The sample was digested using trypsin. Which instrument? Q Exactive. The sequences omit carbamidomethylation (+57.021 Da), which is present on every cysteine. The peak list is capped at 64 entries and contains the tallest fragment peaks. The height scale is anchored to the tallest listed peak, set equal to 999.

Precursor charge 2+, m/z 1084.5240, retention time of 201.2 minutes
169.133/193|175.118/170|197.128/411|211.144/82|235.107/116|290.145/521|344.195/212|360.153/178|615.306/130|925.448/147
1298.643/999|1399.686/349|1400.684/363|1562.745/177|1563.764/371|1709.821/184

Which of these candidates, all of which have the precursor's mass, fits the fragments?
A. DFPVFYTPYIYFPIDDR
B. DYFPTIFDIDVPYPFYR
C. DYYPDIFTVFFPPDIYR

(A)
Matching the b and y ions to the spectrum gives 9 for A, 1 for B and 1 for C.

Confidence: 0.99
Fragment matches:
* 1298.643 = y10
* 290.145 = y2
* 197.128 = internal PV
* 1400.684 = y11 13C
* 1399.686 = y11
* 344.195 = internal FPV
* 169.133 = internal PV-CO
* 1709.821 = y13
* 360.153 = b3
* 1562.745 = y12
* 175.118 = y1
* 925.448 = y7
* 615.306 = y5
* 235.107 = a2
* 211.144 = internal PI